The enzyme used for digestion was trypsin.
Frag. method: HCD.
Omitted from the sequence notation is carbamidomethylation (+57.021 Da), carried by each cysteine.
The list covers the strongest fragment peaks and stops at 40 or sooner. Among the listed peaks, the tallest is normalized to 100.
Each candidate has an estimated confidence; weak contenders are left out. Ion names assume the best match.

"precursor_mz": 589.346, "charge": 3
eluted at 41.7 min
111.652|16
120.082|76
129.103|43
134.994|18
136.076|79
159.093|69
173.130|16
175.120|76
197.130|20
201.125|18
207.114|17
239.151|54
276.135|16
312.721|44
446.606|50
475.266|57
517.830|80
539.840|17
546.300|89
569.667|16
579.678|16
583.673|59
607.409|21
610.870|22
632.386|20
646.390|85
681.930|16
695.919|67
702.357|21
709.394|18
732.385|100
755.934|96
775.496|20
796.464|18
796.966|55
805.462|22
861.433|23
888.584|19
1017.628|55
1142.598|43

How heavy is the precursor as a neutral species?
Neutral mass = 3 × (m/z − 1.00728) = 1765.016 Da.

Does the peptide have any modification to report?
No modifications to list.

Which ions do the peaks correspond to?
* 732.385 = y6+
* 755.934 = y13++
* 546.300 = y5+
* 646.390 = b11++
* 517.830 = b9++
* 175.120 = y1+
* 120.082 = b2-NH3++
* 159.093 = Imm-W
* 695.919 = b12++
* 583.673 = p-NH3+++
* 475.266 = y4+
* 1017.628 = b9-NH3+
* 239.151 = b2-NH3+
* 312.721 = b5++
* 1142.598 = y10+
* 861.433 = y7+
* 610.870 = b10++
* 607.409 = b5-NH3+
* 775.496 = b7-NH3+
* 888.584 = b8-NH3+
* 796.464 = b14++

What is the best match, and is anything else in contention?
VRVLRPALEWAVSNR
Match confidence: 99%

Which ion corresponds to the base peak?
The identity of the m/z 732.385 peak is y6+: the last 6 residues (WAVSNR), charge 1+.

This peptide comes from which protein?
E3 ubiquitin-protein transferase RMND5A (RMND5A, Q9H871), residues 166 to 180.

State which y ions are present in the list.
y1, y4, y5, y6, y7, y10 and y13.